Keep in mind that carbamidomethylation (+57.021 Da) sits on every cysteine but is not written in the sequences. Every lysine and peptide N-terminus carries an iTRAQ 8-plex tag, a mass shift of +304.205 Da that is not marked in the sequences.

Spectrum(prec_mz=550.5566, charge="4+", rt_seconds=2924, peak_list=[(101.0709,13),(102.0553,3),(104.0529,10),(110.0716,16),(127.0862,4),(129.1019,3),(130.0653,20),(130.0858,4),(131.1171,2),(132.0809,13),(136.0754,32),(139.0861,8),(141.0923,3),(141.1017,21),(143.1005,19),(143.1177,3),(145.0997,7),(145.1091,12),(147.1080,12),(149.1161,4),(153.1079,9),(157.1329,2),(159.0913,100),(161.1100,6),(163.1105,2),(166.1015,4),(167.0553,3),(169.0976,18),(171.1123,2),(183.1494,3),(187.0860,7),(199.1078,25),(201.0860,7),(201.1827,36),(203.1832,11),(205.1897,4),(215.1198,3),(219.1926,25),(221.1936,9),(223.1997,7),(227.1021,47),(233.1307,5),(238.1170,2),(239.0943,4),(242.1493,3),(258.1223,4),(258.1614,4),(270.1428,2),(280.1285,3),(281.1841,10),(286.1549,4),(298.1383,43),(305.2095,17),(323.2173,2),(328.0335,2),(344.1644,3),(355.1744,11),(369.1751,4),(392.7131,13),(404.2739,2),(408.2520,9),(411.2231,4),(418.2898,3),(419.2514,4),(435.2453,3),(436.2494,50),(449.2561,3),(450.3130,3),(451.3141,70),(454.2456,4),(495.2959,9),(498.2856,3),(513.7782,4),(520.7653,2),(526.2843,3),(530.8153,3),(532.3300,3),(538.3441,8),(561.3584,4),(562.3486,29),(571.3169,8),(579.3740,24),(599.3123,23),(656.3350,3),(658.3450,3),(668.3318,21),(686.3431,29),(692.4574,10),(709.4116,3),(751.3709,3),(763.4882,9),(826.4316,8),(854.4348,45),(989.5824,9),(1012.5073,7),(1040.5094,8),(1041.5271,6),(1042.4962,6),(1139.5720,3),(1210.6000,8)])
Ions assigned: 451.31 [y1 +K]; 579.37 [y2 +Q]; 692.46 [y3 +L]; 763.49 [y4 +A]; 989.58 [y6 +PE]; 495.30 [y6++]; 530.82 [y7++ +A]; 686.34 [b3 +M(ox)YA]; 854.43 [b5 +PA]; 1040.51 [b6 +W]; 1139.57 [b7 +V]; 1210.60 [b8 +A]; 561.36 [y2-H2O]; 562.35 [y2-NH3]; 668.33 [b3-H2O]; 658.35 [a3]; 826.43 [a5]; 1012.51 [a6]; 280.13 [internal APE-H2O]; 298.14 [internal APE]; 355.17 [internal PAW]; 369.18 [internal APEA]; 411.22 [internal PEAL]; 101.07 [Q immonium]; 102.06 [E immonium]; 104.05 [M immonium]; 136.08 [Y immonium]; 159.09 [W immonium]; 305.21 [intact tag]
Match: M(ox)YAPAWVAPEALQK
Assignment confidence: high, 95%
Error: -2.1 ppm
Matched intensity: 47%
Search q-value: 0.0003
Precursor neutral mass: 2198.197 Da
Stretches of unproven order: M1-A3, P4-A5, P9-E10

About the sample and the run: Digested with trypsin. Measured on Q Exactive.